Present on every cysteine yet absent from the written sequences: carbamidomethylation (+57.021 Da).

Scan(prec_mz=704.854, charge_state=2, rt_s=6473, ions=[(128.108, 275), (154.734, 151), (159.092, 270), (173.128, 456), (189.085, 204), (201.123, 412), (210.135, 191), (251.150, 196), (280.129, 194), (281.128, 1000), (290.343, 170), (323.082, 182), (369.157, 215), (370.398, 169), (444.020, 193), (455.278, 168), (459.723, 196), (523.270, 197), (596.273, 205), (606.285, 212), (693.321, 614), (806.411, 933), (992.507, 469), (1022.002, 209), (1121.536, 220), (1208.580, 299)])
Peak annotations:
ion	m/z
y5	606.285
y6 +S	693.321
y7 +I	806.411
y9 +SV	992.507
y10 +E	1121.536
y11 +S	1208.580
b2 +VT	201.123
y11-NH3(2+)	596.273
a2	173.128
int(TS)	189.085
imm W	159.092
Matches:
#1 VTSESVISSGWEK (high, 99%)
Mods: none
Theoretical neutral mass: 1407.6882 Da
Explained intensity: 54%
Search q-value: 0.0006
Protein match: HMA domain-containing protein (LOC112275106, A0A2K1IN20)
Species: Physcomitrium patens
Precursor neutral mass: 1407.693 Da
Order not fixed by the main ion series: V1-T2, S5-V6, S9-K13

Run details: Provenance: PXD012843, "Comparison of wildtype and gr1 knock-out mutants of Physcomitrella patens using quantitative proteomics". Species sampled: Physcomitrium patens. The sample: material: protonema; treatment: low light; mixed genotypes: wild type background (plastid roGFP2 sensor line) and gr1 knockout. The digestion used trypsin. MS2 spectra: HCD, acquired on Q Exactive.